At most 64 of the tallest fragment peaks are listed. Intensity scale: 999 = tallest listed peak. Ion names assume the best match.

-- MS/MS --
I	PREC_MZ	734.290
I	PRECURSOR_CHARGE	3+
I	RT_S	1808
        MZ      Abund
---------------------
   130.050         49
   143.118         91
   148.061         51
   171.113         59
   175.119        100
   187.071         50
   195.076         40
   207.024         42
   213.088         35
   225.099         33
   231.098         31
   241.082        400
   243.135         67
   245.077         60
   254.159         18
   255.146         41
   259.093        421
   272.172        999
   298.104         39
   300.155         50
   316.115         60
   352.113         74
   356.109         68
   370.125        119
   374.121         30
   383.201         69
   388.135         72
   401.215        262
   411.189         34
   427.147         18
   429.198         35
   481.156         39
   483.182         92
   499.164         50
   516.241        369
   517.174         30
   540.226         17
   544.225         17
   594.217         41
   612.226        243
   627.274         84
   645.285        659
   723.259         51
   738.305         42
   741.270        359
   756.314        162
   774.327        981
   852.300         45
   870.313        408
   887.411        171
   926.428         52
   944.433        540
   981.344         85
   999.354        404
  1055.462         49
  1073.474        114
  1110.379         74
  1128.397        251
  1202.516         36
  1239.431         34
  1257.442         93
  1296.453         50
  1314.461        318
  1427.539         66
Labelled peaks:
y1+ +R 175.119
y2+ +P 272.172
y3+ +E 401.215
y4+ +D 516.241
y5+ +E 645.285
y6+ +E 774.327
y7+ +L 887.411
y8+ +G 944.433
y9+ +E 1073.474
y10+ +E 1202.516
b2+ +HS 225.099
b4+ +EE 483.182
b5+ +E 612.226
b6+ +E 741.270
b7+ +E 870.313
b8+ +E 999.354
b9+ +E 1128.397
b10+ +E 1257.442
b11+ +G 1314.461
b12+ +L 1427.539
y2-H2O+ 254.159
y2-NH3+ 255.146
y3-H2O+ 383.201
y5-H2O+ 627.274
y6-H2O+ 756.314
y8-H2O+ 926.428
y9-H2O+ 1055.462
b5-H2O+ 594.217
b6-H2O+ 723.259
b7-H2O+ 852.300
b8-H2O+ 981.344
b9-H2O+ 1110.379
b10-H2O+ 1239.431
b11-H2O+ 1296.453
GL-CO internal 143.118
GL internal 171.113
EG internal 187.071
EE-CO internal 231.098
EE-H2O internal 241.082
LE internal 243.135
ED internal 245.077
EE internal 259.093
EEG-H2O internal 298.104
EGL internal 300.155
EEG internal 316.115
EED-H2O internal 356.109
EEE-H2O internal 370.125
EED internal 374.121
EEE internal 388.135
EEGL internal 429.198
Best candidate: HSEEEEEEEEGLEEDEPR
Estimated probability: 99%
Also possible: none found
Modified residues: none
Theoretical neutral mass: 2199.8564 Da
Protein match: Sarcoplasmic reticulum histidine-rich calcium-binding protein (HRC, P23327)
Protein positions: 566-583
Protein's organism: Homo sapiens
Neutral mass: 2199.848 Da
Residues whose order the peaks leave open: H1-S2

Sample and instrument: Sampled organism(s): Homo sapiens. Fragmentation method: HCD.